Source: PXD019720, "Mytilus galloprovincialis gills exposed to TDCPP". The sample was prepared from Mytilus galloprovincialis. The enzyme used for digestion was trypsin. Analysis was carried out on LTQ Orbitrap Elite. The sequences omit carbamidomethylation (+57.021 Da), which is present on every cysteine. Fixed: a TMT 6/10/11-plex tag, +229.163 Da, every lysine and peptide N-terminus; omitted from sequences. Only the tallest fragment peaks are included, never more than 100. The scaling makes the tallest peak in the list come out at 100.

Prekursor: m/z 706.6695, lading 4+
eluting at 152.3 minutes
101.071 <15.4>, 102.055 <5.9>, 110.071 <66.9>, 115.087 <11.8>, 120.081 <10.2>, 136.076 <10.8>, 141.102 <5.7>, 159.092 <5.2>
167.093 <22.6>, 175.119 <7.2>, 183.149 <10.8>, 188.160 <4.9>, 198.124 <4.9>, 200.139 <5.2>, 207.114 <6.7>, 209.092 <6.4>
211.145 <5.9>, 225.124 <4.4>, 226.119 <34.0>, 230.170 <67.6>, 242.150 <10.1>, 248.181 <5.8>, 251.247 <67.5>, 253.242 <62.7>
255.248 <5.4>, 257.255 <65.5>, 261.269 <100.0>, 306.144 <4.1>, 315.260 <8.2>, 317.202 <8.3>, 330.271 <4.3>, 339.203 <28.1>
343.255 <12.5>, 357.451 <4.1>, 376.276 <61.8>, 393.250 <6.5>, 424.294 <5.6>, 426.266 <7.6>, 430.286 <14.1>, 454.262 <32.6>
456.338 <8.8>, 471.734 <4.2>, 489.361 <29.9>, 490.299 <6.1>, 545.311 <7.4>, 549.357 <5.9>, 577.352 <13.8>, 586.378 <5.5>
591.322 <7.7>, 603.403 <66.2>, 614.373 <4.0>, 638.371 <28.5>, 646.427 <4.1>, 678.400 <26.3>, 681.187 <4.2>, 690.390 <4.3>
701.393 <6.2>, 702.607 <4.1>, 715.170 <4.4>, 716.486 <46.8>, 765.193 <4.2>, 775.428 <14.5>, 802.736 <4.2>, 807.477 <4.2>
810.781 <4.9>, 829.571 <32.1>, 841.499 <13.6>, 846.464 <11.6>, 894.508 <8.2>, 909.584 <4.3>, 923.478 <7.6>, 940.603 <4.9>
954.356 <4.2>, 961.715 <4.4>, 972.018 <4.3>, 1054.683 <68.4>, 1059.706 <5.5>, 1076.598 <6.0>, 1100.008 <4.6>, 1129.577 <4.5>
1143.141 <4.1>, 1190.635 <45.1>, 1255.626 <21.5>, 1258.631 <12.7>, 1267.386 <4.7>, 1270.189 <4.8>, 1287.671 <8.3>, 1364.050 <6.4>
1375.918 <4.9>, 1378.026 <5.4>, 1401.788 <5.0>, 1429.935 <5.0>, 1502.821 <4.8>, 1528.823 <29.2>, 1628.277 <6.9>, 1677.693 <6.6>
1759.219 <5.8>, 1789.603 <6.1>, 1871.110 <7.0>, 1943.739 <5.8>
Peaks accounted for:
ion	m/z
y1 +K	376.276
y2 +L	489.361
y3 +N	603.403
y4 +I	716.486
y5 +L	829.571
y7 +PQ	1054.683
b6	1076.598
b7 +N	1190.635
b10 +PIQ	1528.823
y3-NH3	586.378
y6-NH3	940.603
a1	317.202
internal-PIQ	339.203
imm Q	101.071
cleaved tag	230.170
Suggested sequence: DGTKTDNPIQLQPQLINLK (near certain, 99%)
Modified residues: only the fixed ones
Chemical formula: C117[13C]12H218N29[15N]3O37
Theoretical neutral mass: 2822.6474 Da
Intensity explained: 34%
Cleavages seen: 9 of 18
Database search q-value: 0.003
Source protein: Integrin beta (MGAL_10B081460, A0A8B6DS00)
Protein's organism: Mytilus galloprovincialis
Measured neutral mass: 2822.649 Da